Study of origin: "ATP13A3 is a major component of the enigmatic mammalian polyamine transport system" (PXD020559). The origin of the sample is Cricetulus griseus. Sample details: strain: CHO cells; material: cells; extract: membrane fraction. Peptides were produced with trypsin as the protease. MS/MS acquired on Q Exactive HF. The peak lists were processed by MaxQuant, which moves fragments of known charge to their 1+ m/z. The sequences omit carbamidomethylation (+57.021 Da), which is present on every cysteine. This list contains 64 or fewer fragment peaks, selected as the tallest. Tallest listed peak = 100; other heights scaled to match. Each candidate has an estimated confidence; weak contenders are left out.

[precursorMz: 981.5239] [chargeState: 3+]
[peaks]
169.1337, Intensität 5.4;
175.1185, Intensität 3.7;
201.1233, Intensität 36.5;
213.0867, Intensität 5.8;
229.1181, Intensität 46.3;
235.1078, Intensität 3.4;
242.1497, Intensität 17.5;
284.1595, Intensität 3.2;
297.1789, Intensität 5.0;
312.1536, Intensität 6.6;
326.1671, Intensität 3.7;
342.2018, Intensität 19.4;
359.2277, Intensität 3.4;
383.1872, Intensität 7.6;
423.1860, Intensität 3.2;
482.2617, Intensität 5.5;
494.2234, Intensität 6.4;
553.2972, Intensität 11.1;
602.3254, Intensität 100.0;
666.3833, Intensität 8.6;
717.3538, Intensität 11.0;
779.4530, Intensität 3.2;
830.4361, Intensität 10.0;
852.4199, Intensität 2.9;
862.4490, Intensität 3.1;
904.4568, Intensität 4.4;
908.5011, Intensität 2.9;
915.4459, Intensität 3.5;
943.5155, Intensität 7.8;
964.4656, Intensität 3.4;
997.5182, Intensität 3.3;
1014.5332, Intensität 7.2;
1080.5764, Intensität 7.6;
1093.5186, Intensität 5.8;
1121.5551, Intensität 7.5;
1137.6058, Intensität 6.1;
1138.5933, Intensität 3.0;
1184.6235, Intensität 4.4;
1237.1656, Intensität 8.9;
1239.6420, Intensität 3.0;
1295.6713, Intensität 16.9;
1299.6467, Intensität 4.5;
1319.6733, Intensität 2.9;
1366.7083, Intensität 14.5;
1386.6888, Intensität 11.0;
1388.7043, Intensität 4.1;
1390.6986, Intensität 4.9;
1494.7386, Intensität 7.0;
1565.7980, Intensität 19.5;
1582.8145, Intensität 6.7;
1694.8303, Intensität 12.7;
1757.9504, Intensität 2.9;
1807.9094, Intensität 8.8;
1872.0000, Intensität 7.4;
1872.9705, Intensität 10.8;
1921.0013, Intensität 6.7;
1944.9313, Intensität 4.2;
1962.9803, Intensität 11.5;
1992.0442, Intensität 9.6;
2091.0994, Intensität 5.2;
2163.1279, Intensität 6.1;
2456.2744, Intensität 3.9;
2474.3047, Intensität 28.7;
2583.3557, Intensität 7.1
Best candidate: DLLQPDVAVALLEAQAGTGHIIDPATSAR (secure)
Modifications: none
Matched intensity: 67%
Bond coverage: 19 of 28
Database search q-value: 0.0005
Measured neutral mass: 2941.550 Da
Residues the ladder does not order: D1-L2, P5-A8, G17-T18, P24-A28
Interpreted peaks: 175.12 = y(1) | 201.12 = a(2) | 213.09 = internal-PD | 229.12 = b(2) | 242.15 = internal-LQ | 312.15 = internal-PDV | 342.20 = b(3) | 482.26 = internal-PDVAV | 553.30 = internal-PDVAVA | 602.33 = y(6) | 717.35 = y(7) | 830.44 = y(8) | 904.46 = y(18)++ | 943.52 = y(9) | 1080.58 = y(10) | 1137.61 = y(11) | 1237.17 = y(25)++ | 1295.67 = y(13) | 1366.71 = y(14) | 1494.74 = y(15) | 1565.80 = y(16) | 1694.83 = y(17) | 1807.91 = y(18) | 1921.00 = y(19) | 1992.04 = y(20) | 2091.10 = y(21) | 2456.27 = y(25)-NH3 | 2583.36 = y(26)-H2O